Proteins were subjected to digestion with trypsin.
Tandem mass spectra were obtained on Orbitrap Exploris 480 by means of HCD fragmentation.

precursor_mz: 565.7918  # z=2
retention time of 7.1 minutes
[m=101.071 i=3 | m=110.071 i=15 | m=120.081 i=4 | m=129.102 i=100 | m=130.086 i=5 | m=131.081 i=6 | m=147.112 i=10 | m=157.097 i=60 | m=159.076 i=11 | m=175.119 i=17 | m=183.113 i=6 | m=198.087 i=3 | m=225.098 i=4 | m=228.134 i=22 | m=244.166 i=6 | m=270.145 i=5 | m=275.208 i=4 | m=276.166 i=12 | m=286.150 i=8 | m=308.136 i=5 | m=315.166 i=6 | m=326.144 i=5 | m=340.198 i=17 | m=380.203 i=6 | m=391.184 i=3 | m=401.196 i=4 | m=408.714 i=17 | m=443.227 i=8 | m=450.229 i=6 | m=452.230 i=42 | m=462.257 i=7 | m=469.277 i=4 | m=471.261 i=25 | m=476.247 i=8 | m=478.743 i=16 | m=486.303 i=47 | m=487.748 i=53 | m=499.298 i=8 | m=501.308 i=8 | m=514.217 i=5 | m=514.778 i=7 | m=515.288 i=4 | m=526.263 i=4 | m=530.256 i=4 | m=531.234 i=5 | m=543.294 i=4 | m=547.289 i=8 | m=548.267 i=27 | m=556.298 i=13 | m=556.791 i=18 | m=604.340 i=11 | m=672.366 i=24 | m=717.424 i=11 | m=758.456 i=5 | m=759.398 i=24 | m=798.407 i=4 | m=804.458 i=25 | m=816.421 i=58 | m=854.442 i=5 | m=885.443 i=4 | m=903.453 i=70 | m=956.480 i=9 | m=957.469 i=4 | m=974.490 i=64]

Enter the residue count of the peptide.
12 residues.

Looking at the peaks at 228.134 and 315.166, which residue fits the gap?
Measured gap 87.032 versus residue mass 87.032: a match to serine (S).

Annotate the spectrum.
147.112 y1, 275.208 y2, 486.303 y4, 672.366 y6, 759.398 y7, 380.203 y7²⁺, 816.421 y8, 408.714 y8²⁺, 903.453 y9, 452.230 y9²⁺, 974.490 y10, 487.748 y10²⁺, 157.097 b2, 228.134 b3, 315.166 b4, 130.086 y1-NH3, 469.277 y4-NH3, 798.407 y8-H2O, 885.443 y9-H2O, 443.227 y9-H2O²⁺, 956.480 y10-H2O, 957.469 y10-NH3, 478.743 y10-H2O²⁺, 129.102 a2, 556.791 p-H2O²⁺, 131.081 int. AS-CO, 159.076 int. AS, 340.198 int. PNK

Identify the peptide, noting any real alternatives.
GVASGSGEPNKK [secure, 99%]